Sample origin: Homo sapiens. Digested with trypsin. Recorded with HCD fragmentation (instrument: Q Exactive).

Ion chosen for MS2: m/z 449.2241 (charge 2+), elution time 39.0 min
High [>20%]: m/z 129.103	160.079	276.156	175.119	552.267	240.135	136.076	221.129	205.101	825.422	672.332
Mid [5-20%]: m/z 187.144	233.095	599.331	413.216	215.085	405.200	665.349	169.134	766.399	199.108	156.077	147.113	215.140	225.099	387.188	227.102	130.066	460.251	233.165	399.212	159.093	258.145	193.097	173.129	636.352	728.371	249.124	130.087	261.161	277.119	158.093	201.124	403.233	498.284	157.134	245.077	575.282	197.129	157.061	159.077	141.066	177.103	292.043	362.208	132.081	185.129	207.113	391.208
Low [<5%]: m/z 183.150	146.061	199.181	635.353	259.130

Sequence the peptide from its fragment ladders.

Given a precursor m/z of 449.2241 and a charge of 2+, the neutral mass equals 896.434 Da.

The y series goes from the C-terminus, and its starting value is water plus a proton (19.018):
y2 276.156: +257.138 = tentatively E + K, or R + T, order unknown
y3 405.200: +129.044 = E
y4 552.267: +147.067 = F
y5 665.349: +113.082 = L/I
y6 766.399: +101.050 = T
Final y -> MH+: 131.04 = M

So far the sequence reads MTLFE{257.138}, with masses in place of the unread parts. I and L are not distinguished.

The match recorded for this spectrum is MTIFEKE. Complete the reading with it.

Gap 257.138 -> KE (257.138)
Total: 896.431 Da calculated, 896.434 Da from the precursor.

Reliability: 0.99
Fragment assignments: 276.156 y2, 405.200 y3, 552.267 y4, 665.349 y5, 766.399 y6, 233.095 b2, 258.145 y2-H2O, 259.130 y2-NH3, 387.188 y3-H2O, 215.085 b2-H2O, 205.101 a2, 362.208 internal-TIF